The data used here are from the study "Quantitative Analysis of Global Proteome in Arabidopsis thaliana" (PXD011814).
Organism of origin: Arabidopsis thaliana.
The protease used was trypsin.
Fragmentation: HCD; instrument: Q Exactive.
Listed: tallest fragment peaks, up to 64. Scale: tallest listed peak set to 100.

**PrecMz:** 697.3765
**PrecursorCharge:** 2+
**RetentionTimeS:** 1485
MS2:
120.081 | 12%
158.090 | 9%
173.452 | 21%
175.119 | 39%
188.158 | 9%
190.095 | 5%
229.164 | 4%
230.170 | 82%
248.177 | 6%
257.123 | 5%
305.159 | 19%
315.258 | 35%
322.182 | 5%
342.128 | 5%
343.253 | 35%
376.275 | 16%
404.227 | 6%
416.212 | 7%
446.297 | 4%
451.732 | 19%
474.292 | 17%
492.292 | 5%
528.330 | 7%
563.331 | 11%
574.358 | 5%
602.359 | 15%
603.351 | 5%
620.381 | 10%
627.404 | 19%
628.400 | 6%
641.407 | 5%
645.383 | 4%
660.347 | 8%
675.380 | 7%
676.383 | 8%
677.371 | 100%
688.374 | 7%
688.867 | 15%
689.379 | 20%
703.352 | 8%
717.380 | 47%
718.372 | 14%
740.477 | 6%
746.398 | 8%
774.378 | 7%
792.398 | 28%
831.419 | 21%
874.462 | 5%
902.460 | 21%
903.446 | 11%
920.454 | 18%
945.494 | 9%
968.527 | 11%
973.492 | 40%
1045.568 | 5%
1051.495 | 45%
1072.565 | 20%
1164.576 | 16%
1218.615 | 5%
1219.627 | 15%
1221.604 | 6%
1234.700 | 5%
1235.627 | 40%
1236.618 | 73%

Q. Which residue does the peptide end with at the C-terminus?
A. It is arginine (R).

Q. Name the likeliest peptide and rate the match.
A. [+229.1629]-IMQN[+0.9840]NAAVFR
How sure: almost certain

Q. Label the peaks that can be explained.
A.
imm. F: 120.081
y1-NH3: 158.090
y1: 175.119
cleaved tag: 230.170
internal NAA: 257.123
y2-NH3: 305.159
a1: 315.258
y2: 322.182
b1: 343.253
y3-NH3: 404.227
a2: 446.297
b2: 474.292
y4: 492.292
y5: 563.331
a3: 574.358
b3: 602.359
y6-NH3: 660.347
y6: 677.371
p-H2O++: 688.374
p-NH3++: 688.867
a4: 689.379
b4: 717.380
y7: 792.398
b5: 831.419
a6: 874.462
b6: 902.460
y8: 920.454
a7: 945.494
b7: 973.492
y9: 1051.495
b8: 1072.565
b9: 1219.627

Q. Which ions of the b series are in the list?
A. b1, b2, b3, b4, b5, b6, b7, b8 and b9.

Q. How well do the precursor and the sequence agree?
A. The m/z should be 697.3766 in theory, so the error is -0.2 ppm.

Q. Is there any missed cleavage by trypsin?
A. There are none.

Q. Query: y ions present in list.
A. y1, y2, y4, y5, y6, y7, y8 and y9.